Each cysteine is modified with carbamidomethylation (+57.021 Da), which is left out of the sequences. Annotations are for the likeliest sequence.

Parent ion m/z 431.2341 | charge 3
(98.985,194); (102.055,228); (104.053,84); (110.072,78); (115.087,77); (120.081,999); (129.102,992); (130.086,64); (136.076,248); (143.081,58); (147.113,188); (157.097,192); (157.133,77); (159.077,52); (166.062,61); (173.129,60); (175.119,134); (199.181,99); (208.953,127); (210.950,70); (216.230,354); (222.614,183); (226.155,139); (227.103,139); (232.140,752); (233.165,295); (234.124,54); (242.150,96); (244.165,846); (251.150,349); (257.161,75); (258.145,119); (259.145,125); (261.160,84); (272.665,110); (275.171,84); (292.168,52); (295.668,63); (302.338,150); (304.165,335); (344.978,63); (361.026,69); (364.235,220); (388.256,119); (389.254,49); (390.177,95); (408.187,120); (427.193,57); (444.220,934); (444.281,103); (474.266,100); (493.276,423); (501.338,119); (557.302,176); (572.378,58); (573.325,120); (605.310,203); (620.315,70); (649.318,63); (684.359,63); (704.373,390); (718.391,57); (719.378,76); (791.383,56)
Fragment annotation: 102.06 imm(E), 110.07 imm(H), 129.10 y1-H2O, 130.09 y1-NH3, 147.11 y1, 226.16 y2-H2O, 244.17 y2, 251.15 b2, 295.67 b5++, 364.24 b3, 444.28 y4, 493.28 b4, 573.33 y5, 684.36 y6-H2O, 719.38 b6
Candidates, best first:
1) LHLEPEESIPK, probability 99%
Mods: none
Matched intensity: 32%
Bonds covered: 8 of 10
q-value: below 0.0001
Protein match: Phosphorylase B kinase gamma catalytic chain (QR46_2845, A0A132NT11)
Likely also present: GVFLPDGR (2+, m/z 430.73): 157.10 b2, 175.12 y1, 232.14 y2, 304.17 b3, 444.22 y4, 557.30 y5, 704.37 y6

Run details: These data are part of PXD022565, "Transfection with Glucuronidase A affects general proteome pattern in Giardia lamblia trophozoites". Taxonomy: Giardia duodenalis assemblage B. The sample: strain: WBC6; material: trophozoites; genotype: wild type (untransfected); medium: modified TYI-S-33. The protease used was trypsin. Instrument = Q Exactive HF; fragmentation = HCD.